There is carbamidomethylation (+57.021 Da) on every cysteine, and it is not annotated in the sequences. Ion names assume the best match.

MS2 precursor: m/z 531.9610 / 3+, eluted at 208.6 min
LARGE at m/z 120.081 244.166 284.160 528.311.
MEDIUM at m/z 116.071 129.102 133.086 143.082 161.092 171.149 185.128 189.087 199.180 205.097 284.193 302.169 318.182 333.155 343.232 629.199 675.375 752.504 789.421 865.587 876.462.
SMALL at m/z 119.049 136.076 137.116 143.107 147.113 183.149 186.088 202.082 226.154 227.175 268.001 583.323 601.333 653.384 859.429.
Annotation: Imm-F 120.081, y1-H2O 129.102, y1 147.113, a2 161.092, int. GQ 186.088, b2 189.087, int. IL-CO 199.180, int. SN 202.082, int. GF 205.097, y2-H2O 226.154, int. IL 227.175, y2 244.166, b3-H2O 284.160, b3 302.169, int. LGF 318.182, int. FGQ 333.155, y3 343.232, y5 528.311, b6-H2O 601.333, y6 675.375, y7 789.421, y8-NH3 859.429, y8 876.462
Best hit: STILGFVSNFGQVPK [99%]
Modifications: none
Calculated mass: 1592.8562 Da
Share of listed intensity explained: 74%
Bond coverage: 9 of 14
Taxon: Homo sapiens
Neutral mass: 1592.861 Da
Order not shown by the fragments: S1-T2, L4-V7, G11-Q12

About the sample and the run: The biological material was derived from Homo sapiens. Enzymatic digestion was performed using trypsin. Precursor fragmentation: HCD.